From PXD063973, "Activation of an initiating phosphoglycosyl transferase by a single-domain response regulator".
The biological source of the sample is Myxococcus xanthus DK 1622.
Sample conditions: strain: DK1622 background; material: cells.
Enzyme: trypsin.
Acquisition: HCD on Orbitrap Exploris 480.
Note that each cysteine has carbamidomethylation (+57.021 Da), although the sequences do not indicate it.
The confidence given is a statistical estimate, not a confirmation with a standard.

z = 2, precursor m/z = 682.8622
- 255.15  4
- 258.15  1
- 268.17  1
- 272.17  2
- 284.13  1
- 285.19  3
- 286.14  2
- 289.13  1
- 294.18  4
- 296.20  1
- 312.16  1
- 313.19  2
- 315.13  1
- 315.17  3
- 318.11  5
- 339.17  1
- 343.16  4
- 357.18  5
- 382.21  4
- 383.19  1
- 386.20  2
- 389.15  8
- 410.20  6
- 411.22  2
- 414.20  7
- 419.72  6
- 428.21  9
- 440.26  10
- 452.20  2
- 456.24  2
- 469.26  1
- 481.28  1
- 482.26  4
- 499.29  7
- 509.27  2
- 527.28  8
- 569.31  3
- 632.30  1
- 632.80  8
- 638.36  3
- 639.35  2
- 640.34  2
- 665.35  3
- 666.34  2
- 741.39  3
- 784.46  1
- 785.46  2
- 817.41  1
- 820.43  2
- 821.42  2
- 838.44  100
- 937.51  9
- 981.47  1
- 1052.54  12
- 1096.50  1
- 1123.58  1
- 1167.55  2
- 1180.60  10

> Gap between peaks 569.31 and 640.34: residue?
Here the gap is 71.03, a match for alanine (A) with its residue mass of 71.04.

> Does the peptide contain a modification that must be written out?
No reportable modification.

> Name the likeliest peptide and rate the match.
ALGADVPTAEPAPR
Certainty: 99%

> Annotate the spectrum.
y2-17 (255.15) | y2 (272.17) | a4 (285.19) | internal ADV (286.14) | internal DVP (312.16) | b4 (313.19) | internal GADV (343.16) | internal LGAD (357.18) | internal ADVP (383.19) | b5-18 (410.20) | y8-17^2 (411.22) | y8^2 (419.72) | b5 (428.21) | y4 (440.26) | y9^2 (469.26) | a6 (499.29) | b6-18 (509.27) | b6 (527.28) | y5 (569.31) | y6 (640.34) | y7 (741.39) | y8-18 (820.43) | y8-17 (821.42) | y8 (838.44) | y9 (937.51) | y10 (1052.54) | y11 (1123.58) | y12 (1180.60)

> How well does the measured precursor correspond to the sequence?
We calculate m/z 682.8621, so the error is +0.2 ppm.

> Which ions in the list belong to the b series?
b4, b5 and b6.

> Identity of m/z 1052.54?
m/z 1052.54 represents y10, namely the last 10 residues (DVPTAEPAPR), charge 1+.

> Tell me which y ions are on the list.
y2, y4, y5, y6, y7, y8, y9, y10, y11 and y12.